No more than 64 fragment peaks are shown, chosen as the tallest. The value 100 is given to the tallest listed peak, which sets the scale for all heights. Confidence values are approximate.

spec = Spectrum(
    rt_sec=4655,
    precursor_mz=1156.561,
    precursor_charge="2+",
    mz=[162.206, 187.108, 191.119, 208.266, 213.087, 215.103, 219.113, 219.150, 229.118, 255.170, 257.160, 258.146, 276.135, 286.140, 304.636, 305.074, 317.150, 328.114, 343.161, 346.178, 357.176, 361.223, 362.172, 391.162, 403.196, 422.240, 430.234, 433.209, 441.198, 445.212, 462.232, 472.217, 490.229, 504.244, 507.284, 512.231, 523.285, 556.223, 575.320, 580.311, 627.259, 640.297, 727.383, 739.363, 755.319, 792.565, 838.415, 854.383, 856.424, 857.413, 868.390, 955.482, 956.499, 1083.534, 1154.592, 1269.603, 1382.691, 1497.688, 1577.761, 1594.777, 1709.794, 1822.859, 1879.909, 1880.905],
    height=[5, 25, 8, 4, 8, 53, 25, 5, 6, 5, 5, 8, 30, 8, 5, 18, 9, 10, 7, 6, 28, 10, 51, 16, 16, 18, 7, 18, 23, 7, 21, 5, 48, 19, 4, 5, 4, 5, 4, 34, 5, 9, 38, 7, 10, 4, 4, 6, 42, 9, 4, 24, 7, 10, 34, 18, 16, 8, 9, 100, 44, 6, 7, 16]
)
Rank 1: DVFAGIDPDLDAQVEFGTFQK, 99%
Mods: none
Formula: C105H154N24O35
Monoisotopic mass: 2311.1008 Da
Share of listed intensity explained: 79%
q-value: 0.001
Measured neutral mass: 2311.107 Da
Peak identities: 187.11 (a2), 191.12 (int. FA-CO), 213.09 (int. DP), 215.10 (b2), 219.11 (int. FA), 229.12 (int. ID), 257.16 (y2-H2O), 258.15 (y2-NH3), 276.14 (int. FQ), 286.14 (int. GID), 328.11 (int. DPD), 357.18 (int. QVE), 362.17 (b3), 422.24 (y3), 433.21 (b4), 441.20 (int. IDPD), 462.23 (a5), 472.22 (b5-H2O), 490.23 (b5), 504.24 (int. QVEF), 523.29 (y4), 580.31 (y5), 640.30 (int. PDLDAQ), 727.38 (y6), 838.42 (y7-H2O), 856.42 (y7), 955.48 (y8), 1083.53 (y9), 1154.59 (y10), 1269.60 (y11), 1382.69 (y12), 1577.76 (y14-NH3), 1594.78 (y14), 1709.79 (y15), 1822.86 (y16), 1879.91 (y17)

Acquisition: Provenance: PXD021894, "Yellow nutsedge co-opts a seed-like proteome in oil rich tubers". Lipid droplet enriched and total cellular fractions were ethanol-precipitated, delipidated, solubilised in 5% SDS with 6 M urea, separated by SDS gel, digested with trypsin in-gel and cleaned on stage-tips; nanoLC-MS/MS on a Q Exactive HF. Sample details: organism: Cyperus esculentus var. sativus. The peptides result from digestion with trypsin. Fragment spectra were generated by HCD and measured on Q Exactive HF.